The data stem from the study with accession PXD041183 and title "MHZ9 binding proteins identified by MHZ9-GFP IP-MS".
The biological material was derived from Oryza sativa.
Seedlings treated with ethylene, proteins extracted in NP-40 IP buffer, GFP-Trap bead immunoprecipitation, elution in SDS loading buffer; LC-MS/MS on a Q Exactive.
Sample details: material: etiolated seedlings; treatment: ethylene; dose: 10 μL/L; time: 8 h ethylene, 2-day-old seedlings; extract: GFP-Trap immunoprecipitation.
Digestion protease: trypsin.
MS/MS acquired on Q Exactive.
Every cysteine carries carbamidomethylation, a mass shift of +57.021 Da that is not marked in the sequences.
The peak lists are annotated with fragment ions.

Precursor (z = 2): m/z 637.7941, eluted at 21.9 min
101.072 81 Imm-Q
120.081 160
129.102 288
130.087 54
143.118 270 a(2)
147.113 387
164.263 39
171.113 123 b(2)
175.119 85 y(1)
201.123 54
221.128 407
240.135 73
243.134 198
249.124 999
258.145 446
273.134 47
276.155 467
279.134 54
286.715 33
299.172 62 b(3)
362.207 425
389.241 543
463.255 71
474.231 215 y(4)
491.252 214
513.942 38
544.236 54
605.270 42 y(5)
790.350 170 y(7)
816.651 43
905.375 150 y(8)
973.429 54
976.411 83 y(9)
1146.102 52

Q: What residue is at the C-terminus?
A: The residue is arginine (R).

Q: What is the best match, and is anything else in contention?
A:
1) GIQADGQMPSDR: confident, 99%

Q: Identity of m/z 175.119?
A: What appears at m/z 175.119 is y(1), namely the last residue (R), charge 1+.